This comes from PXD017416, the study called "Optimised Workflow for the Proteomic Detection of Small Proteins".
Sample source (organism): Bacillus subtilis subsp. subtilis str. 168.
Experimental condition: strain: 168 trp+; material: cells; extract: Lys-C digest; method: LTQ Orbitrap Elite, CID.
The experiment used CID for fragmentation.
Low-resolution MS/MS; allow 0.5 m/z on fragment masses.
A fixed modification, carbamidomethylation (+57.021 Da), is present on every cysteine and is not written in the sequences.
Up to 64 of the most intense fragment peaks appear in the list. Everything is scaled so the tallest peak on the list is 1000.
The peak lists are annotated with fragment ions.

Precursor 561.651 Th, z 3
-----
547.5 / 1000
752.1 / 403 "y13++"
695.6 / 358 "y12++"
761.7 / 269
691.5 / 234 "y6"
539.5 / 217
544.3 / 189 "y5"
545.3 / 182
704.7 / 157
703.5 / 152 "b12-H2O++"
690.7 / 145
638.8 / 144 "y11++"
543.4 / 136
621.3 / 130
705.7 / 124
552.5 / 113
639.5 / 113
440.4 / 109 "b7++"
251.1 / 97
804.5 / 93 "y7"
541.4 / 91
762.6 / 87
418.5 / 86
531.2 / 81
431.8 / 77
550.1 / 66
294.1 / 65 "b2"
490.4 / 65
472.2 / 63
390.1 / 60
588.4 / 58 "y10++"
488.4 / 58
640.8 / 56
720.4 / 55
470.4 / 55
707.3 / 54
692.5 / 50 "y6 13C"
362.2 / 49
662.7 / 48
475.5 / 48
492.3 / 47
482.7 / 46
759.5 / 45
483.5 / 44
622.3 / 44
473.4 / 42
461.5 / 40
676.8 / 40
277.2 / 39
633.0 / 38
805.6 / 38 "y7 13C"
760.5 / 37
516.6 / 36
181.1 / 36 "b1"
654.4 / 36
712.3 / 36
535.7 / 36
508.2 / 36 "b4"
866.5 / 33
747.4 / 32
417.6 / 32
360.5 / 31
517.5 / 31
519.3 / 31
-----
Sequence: [+43.0058]-HILTSFHLFANVIK
Posterior probability: 0.85
PTMs: carbamylation on the N-terminus; Molecular formula: C80H123N21O19; Explained intensity: 30%; Taxon: Bacillus subtilis